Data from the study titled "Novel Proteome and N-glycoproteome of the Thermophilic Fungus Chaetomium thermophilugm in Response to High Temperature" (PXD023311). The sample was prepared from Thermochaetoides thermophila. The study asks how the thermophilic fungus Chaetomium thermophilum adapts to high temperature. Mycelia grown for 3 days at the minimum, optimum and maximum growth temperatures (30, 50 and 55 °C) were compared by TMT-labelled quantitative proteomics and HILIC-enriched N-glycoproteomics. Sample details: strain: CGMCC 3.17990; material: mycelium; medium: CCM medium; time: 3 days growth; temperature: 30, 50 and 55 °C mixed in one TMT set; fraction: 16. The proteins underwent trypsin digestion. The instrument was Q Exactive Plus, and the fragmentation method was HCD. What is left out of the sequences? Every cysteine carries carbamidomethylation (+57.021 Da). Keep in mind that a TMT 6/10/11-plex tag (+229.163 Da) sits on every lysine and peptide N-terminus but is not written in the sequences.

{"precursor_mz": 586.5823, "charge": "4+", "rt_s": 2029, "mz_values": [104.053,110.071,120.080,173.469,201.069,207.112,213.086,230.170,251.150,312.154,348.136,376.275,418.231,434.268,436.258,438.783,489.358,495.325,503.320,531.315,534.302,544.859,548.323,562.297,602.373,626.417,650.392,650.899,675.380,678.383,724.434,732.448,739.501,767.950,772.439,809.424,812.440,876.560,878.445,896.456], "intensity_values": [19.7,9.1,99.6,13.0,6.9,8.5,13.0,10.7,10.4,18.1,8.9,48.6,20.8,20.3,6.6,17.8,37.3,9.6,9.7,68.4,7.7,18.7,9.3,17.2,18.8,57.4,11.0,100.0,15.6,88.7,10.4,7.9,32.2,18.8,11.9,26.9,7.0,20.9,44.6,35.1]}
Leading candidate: GMIFMSFPDVLHLHLK (prob. 0.99)
Elemental formula: C105[13C]8H177N23[15N]2O24S2
Explained intensity: 91%
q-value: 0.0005
Protein's organism: Chaetomium thermophilum
Precursor neutral mass: 2342.300 Da
Fragment annotation:
- 650.899: y9(2+)
- 120.080: imm F
- 678.383: b4
- 531.315: b3
- 626.417: y3
- 376.275: y1
- 878.445: b6-H2O
- 489.358: y2
- 896.456: b6
- 739.501: y4
- 809.424: b5
- 876.560: y5
- 418.231: b2
- 434.268: y9(3+)
- 104.053: imm M
- 602.373: y8(2+)
- 767.950: y11(2+)
- 544.859: y7(2+)
- 312.154: internal PDV
- 438.783: y5(2+)
- 562.297: internal PDVLH
- 675.380: internal PDVLHL
- 213.086: internal PD
- 650.392: a4
- 230.170: cleaved tag
- 251.150: internal LH
- 724.434: y10(2+)
- 503.320: a3
- 495.325: y6(2+)
- 110.071: imm H